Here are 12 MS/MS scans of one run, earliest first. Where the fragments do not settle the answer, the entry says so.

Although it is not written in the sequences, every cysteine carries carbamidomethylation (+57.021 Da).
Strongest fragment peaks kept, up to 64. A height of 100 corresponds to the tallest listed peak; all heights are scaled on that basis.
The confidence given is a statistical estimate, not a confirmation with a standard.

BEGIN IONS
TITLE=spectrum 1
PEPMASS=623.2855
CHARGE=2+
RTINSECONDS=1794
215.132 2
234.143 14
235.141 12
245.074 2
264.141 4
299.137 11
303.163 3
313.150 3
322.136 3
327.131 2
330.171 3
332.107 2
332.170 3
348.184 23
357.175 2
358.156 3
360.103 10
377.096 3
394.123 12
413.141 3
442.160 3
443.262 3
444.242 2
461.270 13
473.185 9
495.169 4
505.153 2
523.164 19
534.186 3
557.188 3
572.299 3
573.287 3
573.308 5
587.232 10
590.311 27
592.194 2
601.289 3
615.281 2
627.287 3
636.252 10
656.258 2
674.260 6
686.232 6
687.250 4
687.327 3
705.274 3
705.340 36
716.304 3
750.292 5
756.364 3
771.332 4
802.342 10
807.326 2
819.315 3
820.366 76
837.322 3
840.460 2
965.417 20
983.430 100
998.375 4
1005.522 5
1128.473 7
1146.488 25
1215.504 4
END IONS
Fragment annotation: 234.143 is y2 +SK | 348.184 is y3 +N | 461.270 is y4 +L | 590.311 is y5 +E | 705.340 is y6 +D | 820.366 is y7 +D | 983.430 is y8 +Y | 1146.488 is y9 +Y | 656.258 is b5 | 443.262 is y4-18 | 444.242 is y4-17 | 572.299 is y5-18 | 573.287 is y5-17 | 687.327 is y6-18 | 965.417 is y8-18 | 1128.473 is y9-18 | 235.141 is a2 | 245.074 is internal DE | 299.137 is internal YY-28 | 327.131 is internal YY | 357.175 is internal ELN | 360.103 is internal DDE | 394.123 is internal YDD | 442.160 is internal YYD | 473.185 is internal DDEL | 523.164 is internal YDDE | 557.188 is internal YYDD
What it could be:
  VYYDDELNSK, 99%
Molecular formula: C55H80N12O21; Precursor error: +0.3 ppm; Bonds covered: 8 of 9; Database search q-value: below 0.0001; Precursor neutral mass: 1244.556 Da

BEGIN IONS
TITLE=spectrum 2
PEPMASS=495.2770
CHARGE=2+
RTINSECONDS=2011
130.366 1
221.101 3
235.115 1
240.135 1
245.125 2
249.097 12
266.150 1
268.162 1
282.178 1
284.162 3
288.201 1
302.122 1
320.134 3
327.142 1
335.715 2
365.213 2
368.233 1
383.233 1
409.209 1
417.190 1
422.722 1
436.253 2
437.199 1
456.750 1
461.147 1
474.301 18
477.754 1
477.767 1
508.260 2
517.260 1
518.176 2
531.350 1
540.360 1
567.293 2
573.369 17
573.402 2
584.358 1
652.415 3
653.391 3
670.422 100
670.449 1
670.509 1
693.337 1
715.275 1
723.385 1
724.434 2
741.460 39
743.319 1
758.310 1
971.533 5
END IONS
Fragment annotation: 288.201 is y2 +LR | 474.301 is y4 +SV | 573.369 is y5 +V | 670.422 is y6 +P | 335.715 is y6^2+ | 741.460 is y7 +A | 249.097 is b2 +(pyro)-QH | 320.134 is b3 +A | 417.190 is b4 +P | 652.415 is y6-18 | 653.391 is y6-17 | 724.434 is y7-17 | 302.122 is b3-18 | 221.101 is a2 | 268.162 is internal APV
What it could be:
  (pyro)-QHAPVSVLR, 99%
Molecular formula: C44H72N14O12; Precursor error: -6.0 ppm; Bonds covered: 5 of 8; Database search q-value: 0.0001; Precursor neutral mass: 988.539 Da

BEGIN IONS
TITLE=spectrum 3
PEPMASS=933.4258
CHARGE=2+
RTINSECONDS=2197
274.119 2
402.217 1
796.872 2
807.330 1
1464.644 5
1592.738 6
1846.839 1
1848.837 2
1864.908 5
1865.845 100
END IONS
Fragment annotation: 807.330 is y6 | 1464.644 is y12 | 1592.738 is y13 +K | 796.872 is y13^2+ | 274.119 is b2 +CL | 402.217 is b3 +K | 1865.845 is p
What it could be:
  CLKPCTVTVEEMNER, 60%
Precursor neutral mass: 1864.837 Da

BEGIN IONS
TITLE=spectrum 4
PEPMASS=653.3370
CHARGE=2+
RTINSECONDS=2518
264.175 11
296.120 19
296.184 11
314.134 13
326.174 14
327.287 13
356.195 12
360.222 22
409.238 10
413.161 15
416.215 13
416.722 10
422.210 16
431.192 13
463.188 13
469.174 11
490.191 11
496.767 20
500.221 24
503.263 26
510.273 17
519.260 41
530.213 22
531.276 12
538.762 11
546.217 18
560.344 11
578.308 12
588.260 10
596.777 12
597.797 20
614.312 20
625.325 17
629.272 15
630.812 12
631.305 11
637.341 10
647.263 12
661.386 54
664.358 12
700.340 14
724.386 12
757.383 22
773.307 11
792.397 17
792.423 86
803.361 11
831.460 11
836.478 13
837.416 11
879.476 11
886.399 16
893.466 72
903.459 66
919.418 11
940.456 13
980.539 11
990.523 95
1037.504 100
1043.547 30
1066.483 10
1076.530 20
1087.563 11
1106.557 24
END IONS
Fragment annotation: 360.222 is y3 +NVK | 560.344 is y5 +SL | 661.386 is y6 +T | 792.423 is y7 +M | 893.466 is y8 +T | 990.523 is y9 +P | 296.120 is internal TDP-18 | 314.134 is internal TDP | 416.215 is internal TSLN | 431.192 is internal PTMT | 631.305 is internal PTMTSL
What it could be:
  VTDPTMTSLNVK, 99%
Molecular formula: C55H96N14O20S; Precursor error: -3.9 ppm; Bonds covered: 6 of 11; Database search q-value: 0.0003; Precursor neutral mass: 1304.659 Da

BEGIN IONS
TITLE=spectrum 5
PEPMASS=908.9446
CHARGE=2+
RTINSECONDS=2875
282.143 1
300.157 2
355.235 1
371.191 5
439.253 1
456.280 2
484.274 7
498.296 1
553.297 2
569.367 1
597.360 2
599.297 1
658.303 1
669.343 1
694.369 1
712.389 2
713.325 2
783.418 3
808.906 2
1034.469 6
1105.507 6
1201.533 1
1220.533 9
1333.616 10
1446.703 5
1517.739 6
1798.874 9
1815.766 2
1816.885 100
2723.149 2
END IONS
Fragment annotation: 553.297 is y5 | 713.325 is y6 +C | 1034.469 is y9 +PSH | 1105.507 is y10 +A | 1220.533 is y11 +D | 1333.616 is y12 +L | 1446.703 is y13 +I | 1517.739 is y14 +A | 808.906 is y15^2+ +V | 300.157 is b3 +EAV | 371.191 is b4 +A | 484.274 is b5 +I | 597.360 is b6 +L | 712.389 is b7 +D | 783.418 is b8 +A | 658.303 is y12-18^2+ | 282.143 is b3-18 | 694.369 is b7-18 | 456.280 is a5 | 569.367 is a6 | 1816.885 is p | 355.235 is internal AVAI
What it could be:
  EAVAILDAPSHCGYSVK, 99%
Molecular formula: C79H125N21O26S; Precursor error: -4.3 ppm; Bonds covered: 9 of 16; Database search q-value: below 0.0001; Precursor neutral mass: 1815.875 Da

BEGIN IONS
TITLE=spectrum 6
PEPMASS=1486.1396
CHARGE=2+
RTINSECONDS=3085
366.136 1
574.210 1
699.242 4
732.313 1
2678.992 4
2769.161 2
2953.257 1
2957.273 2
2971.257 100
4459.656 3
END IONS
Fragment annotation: 732.313 is y5 | 2769.161 is y24 | 574.210 is b6-18 | 2971.257 is p
What it could be:
  DSSSNTVTLQGQNM(ox)QTEDTSVYYCAR, 60%
Precursor neutral mass: 2970.265 Da

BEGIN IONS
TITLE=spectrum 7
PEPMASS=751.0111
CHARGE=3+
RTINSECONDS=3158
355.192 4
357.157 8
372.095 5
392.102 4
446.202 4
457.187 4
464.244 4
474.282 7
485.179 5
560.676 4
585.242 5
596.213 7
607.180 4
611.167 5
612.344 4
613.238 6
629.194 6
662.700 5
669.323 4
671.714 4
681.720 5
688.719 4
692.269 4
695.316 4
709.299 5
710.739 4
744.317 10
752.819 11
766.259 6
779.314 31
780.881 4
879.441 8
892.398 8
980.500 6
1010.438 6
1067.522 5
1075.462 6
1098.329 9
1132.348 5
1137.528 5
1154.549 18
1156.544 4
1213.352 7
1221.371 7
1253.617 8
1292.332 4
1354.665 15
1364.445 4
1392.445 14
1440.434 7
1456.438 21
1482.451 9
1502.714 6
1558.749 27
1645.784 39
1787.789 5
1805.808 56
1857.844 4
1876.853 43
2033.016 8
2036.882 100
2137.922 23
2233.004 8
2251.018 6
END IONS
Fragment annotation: 474.282 is y3 +WIR | 879.441 is y6 +HMH | 1067.522 is y8 +ST | 1154.549 is y9 +S | 1253.617 is y10 +V | 1354.665 is y11 +T | 1558.749 is y13 +GF | 1645.784 is y14 +S | 1805.808 is y15 +C | 1876.853 is y16 +A | 2036.882 is y17 +C | 2137.922 is y18 +T | 446.202 is b4 | 1137.528 is y9-17 | 669.323 is y11-17^2+ | 1787.789 is y15-18 | 1010.438 is y17-17^2+ | 357.157 is b3-18 | 2251.018 is p | 392.102 is internal CAC | 457.187 is internal STHM
What it could be:
  LTCACSGFTVSSTHMHWIR, 99%
Molecular formula: C96H147N29O28S3; Precursor error: -0.8 ppm; Bonds covered: 12 of 18; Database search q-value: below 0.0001; Precursor neutral mass: 2250.011 Da

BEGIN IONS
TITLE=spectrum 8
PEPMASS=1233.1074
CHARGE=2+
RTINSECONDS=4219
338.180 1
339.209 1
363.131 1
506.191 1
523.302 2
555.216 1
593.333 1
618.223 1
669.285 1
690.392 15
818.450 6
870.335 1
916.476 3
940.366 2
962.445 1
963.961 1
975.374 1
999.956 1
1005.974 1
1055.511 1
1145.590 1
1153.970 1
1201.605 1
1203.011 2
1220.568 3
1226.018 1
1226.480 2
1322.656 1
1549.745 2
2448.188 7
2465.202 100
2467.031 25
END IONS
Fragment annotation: 338.180 is y2 +YR | 593.333 is y5 +AAL | 690.392 is y6 +P | 818.450 is y7 +Q | 1220.568 is y10 +NCQ | 1549.745 is y13 +DIT | 962.445 is y16^2+ +QM(ox)V | 1005.974 is y17^2+ +S | 1055.511 is y18^2+ +V | 916.476 is b8 | 2465.202 is p
What it could be:
  ELIVSQM(ox)VDITNCQQPAALYR, 90%
Molecular formula: C105H173N29O35S2; Precursor error: -3.6 ppm; Bonds covered: 9 of 20; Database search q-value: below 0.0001; Precursor neutral mass: 2464.200 Da

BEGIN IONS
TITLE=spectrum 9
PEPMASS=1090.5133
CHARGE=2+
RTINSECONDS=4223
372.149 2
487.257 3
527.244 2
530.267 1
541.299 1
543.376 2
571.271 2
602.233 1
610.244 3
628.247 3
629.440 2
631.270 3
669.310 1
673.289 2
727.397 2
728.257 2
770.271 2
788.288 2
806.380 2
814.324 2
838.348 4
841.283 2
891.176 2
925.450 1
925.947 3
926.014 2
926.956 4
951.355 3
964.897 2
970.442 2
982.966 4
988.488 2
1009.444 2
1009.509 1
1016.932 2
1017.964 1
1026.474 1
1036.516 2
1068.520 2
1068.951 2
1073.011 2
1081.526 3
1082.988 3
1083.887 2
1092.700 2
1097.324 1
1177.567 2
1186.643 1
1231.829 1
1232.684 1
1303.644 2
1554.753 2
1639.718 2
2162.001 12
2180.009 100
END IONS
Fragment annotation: 925.450 is y17^2+ | 628.247 is b6 | 788.288 is b7 +C | 951.355 is b8 +Y | 610.244 is b6-18 | 770.271 is b7-18 | 1081.526 is p-18^2+ | 2180.009 is p | 925.947 is y17^2+ M+1
What it could be:
  TDNPAECYGGTEEQLALAIK, 60%
Precursor neutral mass: 2179.012 Da

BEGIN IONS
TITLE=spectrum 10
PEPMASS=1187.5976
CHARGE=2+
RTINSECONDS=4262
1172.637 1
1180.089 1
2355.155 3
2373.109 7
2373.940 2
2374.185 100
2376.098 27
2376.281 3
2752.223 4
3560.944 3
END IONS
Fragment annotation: 1172.637 is y11 | 2374.185 is p
What it could be:
  HVFLNAGNAYDPNTGIFTAPVR, 60%
Precursor neutral mass: 2373.181 Da

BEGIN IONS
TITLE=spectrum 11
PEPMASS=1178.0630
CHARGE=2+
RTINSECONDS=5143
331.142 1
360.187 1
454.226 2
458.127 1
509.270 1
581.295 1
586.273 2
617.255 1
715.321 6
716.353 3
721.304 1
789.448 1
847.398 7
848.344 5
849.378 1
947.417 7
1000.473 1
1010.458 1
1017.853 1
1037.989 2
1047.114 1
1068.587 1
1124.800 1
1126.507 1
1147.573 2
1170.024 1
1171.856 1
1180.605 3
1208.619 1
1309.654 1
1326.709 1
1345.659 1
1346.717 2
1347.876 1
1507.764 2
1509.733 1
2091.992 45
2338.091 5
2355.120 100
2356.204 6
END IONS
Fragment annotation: 848.344 is y7 | 947.417 is y8 +V | 1345.659 is y12 | 360.187 is b3 +YVP | 716.353 is b6 +LDQ | 847.398 is b7 +M | 1010.458 is b8 +Y | 1309.654 is b11 +SLV | 1507.764 is b13 +VV | 586.273 is y5-18 | 1037.989 is y18-18^2+ | 2355.120 is p
What it could be:
  YVPLDQMYSLVVVEDNSNNR, 90%
Molecular formula: C102H159N27O35S; Precursor error: -4.2 ppm; Bonds covered: 7 of 19; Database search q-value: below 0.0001; Precursor neutral mass: 2354.111 Da

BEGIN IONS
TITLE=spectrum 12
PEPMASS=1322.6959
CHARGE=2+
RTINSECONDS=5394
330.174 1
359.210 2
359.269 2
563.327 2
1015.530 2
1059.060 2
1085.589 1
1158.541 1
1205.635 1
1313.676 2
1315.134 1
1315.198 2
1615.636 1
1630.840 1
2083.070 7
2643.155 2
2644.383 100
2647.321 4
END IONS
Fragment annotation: 2083.070 is y19 | 1015.530 is b9 | 1313.676 is p-18^2+ | 2644.383 is p
What it could be:
  IFSLTPNLEPLSQSGITVEIM(ox)NPK, 60%
Precursor neutral mass: 2643.377 Da

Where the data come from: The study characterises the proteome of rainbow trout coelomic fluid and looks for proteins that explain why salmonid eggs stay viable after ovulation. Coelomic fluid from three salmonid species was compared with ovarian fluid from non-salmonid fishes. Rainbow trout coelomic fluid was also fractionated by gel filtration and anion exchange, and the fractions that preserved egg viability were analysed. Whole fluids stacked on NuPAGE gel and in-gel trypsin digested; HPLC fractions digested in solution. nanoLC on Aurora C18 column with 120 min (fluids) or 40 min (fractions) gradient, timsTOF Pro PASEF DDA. The protease here was trypsin. Recorded on timsTOF Pro.